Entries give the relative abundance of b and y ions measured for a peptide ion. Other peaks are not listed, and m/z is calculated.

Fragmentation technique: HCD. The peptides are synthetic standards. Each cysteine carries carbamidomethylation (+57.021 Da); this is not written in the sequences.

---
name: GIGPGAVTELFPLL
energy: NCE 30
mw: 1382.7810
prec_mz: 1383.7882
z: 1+
mass: [1252.694, 1042.557, 895.488, 782.404, 653.362, 552.314, 489.307, 453.246, 382.208, 342.239, 325.187, 245.186]
I: [190, 470, 650, 520, 250, 350, 280, 340, 1000, 680, 550, 110]
annotation: ["b13+", "b11+", "b10+", "b9+", "b8+", "b7+", "y4+", "b6+", "b5+", "y3+", "b4+", "y2+"]

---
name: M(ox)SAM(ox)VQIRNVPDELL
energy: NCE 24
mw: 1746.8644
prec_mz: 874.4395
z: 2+
mass: [1513.804, 1503.693, 1442.767, 1374.650, 1295.732, 1196.663, 1162.571, 1068.605, 1063.502, 955.521, 949.459, 808.892, 799.420, 793.358, 757.406, 752.350, 687.829, 685.377, 680.274, 630.315, 586.308, 581.789, 552.216, 532.255, 453.147, 374.229, 306.112, 245.186, 235.075, 132.102]
I: [20, 30, 50, 20, 60, 100, 790, 70, 30, 140, 30, 310, 10, 80, 10, 460, 50, 30, 50, 40, 1000, 170, 100, 40, 110, 30, 90, 70, 110, 20]
annotation: ["y13+", "b13+", "y12+", "b12+", "y11+", "y10+", "b10+", "y9+", "b9+", "y8+", "b8+", "b14++", "y7+", "b7+", "y13++", "b13++", "b12++", "y6+", "b6+", "b11++", "y5+", "b10++", "b5+", "b9++", "b4+", "y3+", "b3+", "y2+", "b2+", "y1+"]

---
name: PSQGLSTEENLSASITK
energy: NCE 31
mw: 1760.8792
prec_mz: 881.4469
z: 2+
mass: [1664.834, 1449.743, 1392.722, 1279.638, 1192.606, 1091.558, 1043.464, 962.515, 833.473, 800.378, 719.430, 606.346, 570.288, 519.314, 483.256, 448.277, 370.172, 361.245, 313.151, 248.160, 185.092, 147.113]
I: [80, 500, 180, 1000, 550, 310, 130, 370, 270, 60, 160, 410, 90, 280, 220, 330, 410, 150, 350, 550, 150, 230]
annotation: ["y16+", "y14+", "y13+", "y12+", "y11+", "y10+", "b10+", "y9+", "y8+", "b8+", "y7+", "y6+", "b6+", "y5+", "b5+", "y4+", "b4+", "y3+", "b3+", "y2+", "b2+", "y1+"]

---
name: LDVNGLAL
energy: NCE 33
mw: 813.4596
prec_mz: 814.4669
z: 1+
mass: [683.372, 612.335, 499.251, 328.187, 229.118, 203.139]
I: [210, 240, 1000, 320, 470, 180]
annotation: ["b7+", "b6+", "b5+", "b3+", "b2+", "y2+"]

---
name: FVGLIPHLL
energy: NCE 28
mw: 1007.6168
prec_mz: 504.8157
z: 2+
mass: [861.556, 764.445, 762.487, 705.466, 592.382, 530.334, 479.298, 431.281, 417.250, 382.245, 304.166, 247.144, 245.186, 132.102]
I: [90, 10, 1000, 30, 150, 10, 910, 20, 40, 90, 120, 320, 30, 20]
annotation: ["y8+", "b7+", "y7+", "y6+", "y5+", "b5+", "y4+", "y8++", "b4+", "y3+", "b3+", "b2+", "y2+", "y1+"]

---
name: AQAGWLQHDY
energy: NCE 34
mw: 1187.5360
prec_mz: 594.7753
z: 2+
mass: [989.448, 918.410, 861.389, 675.310, 562.226, 514.241, 459.709, 434.167, 431.198, 328.162, 297.108, 271.140, 200.103, 182.081, 136.074]
I: [210, 100, 40, 120, 90, 10, 20, 660, 10, 20, 40, 150, 1000, 40, 40]
annotation: ["y8+", "y7+", "y6+", "y5+", "y4+", "b5+", "y7++", "y3+", "y6++", "b4+", "y2+", "b3+", "b2+", "y1+", "immonium Y"]

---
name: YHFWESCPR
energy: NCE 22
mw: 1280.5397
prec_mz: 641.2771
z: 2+
mass: [1010.383, 981.425, 850.352, 834.356, 763.320, 648.277, 634.277, 559.745, 519.234, 448.198, 432.202, 301.130, 272.172]
I: [30, 1000, 20, 380, 60, 120, 60, 350, 90, 310, 20, 770, 30]
annotation: ["b7+", "y7+", "b6+", "y6+", "b5+", "y5+", "b4+", "y8++", "y4+", "b3+", "y3+", "b2+", "y2+"]

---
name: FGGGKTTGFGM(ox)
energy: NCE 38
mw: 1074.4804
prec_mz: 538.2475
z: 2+
mass: [928.419, 910.442, 871.398, 853.420, 814.376, 757.355, 706.352, 649.330, 629.260, 548.283, 528.212, 447.235, 427.165, 370.143, 319.140, 262.119, 223.075, 205.097, 166.053]
I: [140, 50, 70, 50, 20, 20, 170, 100, 40, 70, 70, 100, 40, 100, 60, 80, 1000, 380, 990]
annotation: ["y10+", "b10+", "y9+", "b9+", "y8+", "y7+", "b8+", "b7+", "y6+", "b6+", "y5+", "b5+", "y4+", "y3+", "b4+", "b3+", "y2+", "b2+", "y1+"]

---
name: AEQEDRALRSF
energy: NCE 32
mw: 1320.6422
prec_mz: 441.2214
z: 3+
mass: [625.810, 593.341, 561.289, 522.303, 497.259, 432.738, 409.219, 375.224, 253.118, 201.087, 166.086]
I: [470, 80, 1000, 60, 220, 210, 60, 200, 50, 120, 60]
annotation: ["y10++", "y5+", "y9++", "y4+", "y8++", "y7++", "y3+", "y6++", "y2+", "b2+", "y1+"]

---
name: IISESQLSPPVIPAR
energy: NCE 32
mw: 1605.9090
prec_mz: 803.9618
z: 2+
mass: [1380.748, 1293.716, 1164.674, 1077.641, 949.583, 858.457, 836.499, 771.425, 749.467, 658.341, 652.414, 555.361, 530.282, 456.293, 443.250, 375.237, 343.209, 314.207, 227.175, 175.119]
I: [220, 60, 210, 130, 330, 20, 710, 30, 1000, 70, 80, 20, 20, 90, 30, 50, 340, 60, 120, 40]
annotation: ["y13+", "y12+", "y11+", "y10+", "y9+", "b8+", "y8+", "b7+", "y7+", "b6+", "y6+", "y5+", "b5+", "y4+", "b4+", "y7++", "y3+", "b3+", "b2+", "y1+"]

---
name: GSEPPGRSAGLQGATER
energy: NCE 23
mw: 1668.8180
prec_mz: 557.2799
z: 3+
mass: [1009.506, 831.432, 763.390, 698.868, 661.326, 650.342, 601.815, 597.797, 569.286, 533.268, 505.257, 476.246, 405.209, 331.167, 274.103, 145.061]
I: [27, 13, 67, 1000, 67, 280, 13, 13, 67, 160, 53, 13, 13, 27, 27, 40]
annotation: ["b11+", "y8+", "y15++", "y14++", "y6+", "y13++", "y12++", "b13++", "b12++", "y5+", "b11++", "y4+", "y3+", "y6++", "b3+", "b2+"]

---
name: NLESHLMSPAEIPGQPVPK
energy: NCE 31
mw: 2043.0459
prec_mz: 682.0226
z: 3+
mass: [1322.641, 1209.557, 1080.514, 1035.583, 964.546, 912.424, 835.504, 825.392, 722.420, 694.352, 625.367, 605.282, 581.268, 540.761, 505.242, 456.716, 440.287, 418.255, 361.713, 357.177, 244.166, 228.134, 147.113]
I: [50, 320, 100, 10, 30, 260, 50, 160, 1000, 150, 80, 30, 70, 40, 50, 10, 160, 20, 380, 20, 250, 50, 30]
annotation: ["b12+", "b11+", "b10+", "y10+", "y9+", "b8+", "y8+", "b7+", "y7+", "b6+", "y6+", "b11++", "b5+", "b10++", "b9++", "b8++", "y4+", "y8++", "y7++", "b3+", "y2+", "b2+", "y1+"]

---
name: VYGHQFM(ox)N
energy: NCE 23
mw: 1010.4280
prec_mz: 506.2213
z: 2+
mass: [912.367, 879.382, 749.304, 732.346, 585.278, 555.223, 456.687, 440.195, 280.096, 263.139, 133.061]
I: [570, 690, 1000, 350, 170, 90, 170, 490, 370, 340, 1000]
annotation: ["y7+", "b7+", "y6+", "b6+", "b5+", "y4+", "y7++", "b7++", "y2+", "b2+", "y1+"]

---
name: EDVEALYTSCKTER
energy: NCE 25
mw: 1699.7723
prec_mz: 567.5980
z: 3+
mass: [1044.478, 881.415, 786.372, 780.367, 763.838, 728.859, 693.335, 679.324, 614.803, 579.285, 533.304, 522.743, 441.211, 405.209, 390.687, 344.145, 245.077, 175.119]
I: [50, 70, 80, 50, 10, 250, 20, 790, 1000, 610, 10, 610, 180, 30, 50, 40, 130, 30]
annotation: ["y8+", "y7+", "y13++", "y6+", "b13++", "y12++", "y5+", "y11++", "y10++", "y9++", "y4+", "y8++", "y7++", "y3+", "y6++", "b3+", "b2+", "y1+"]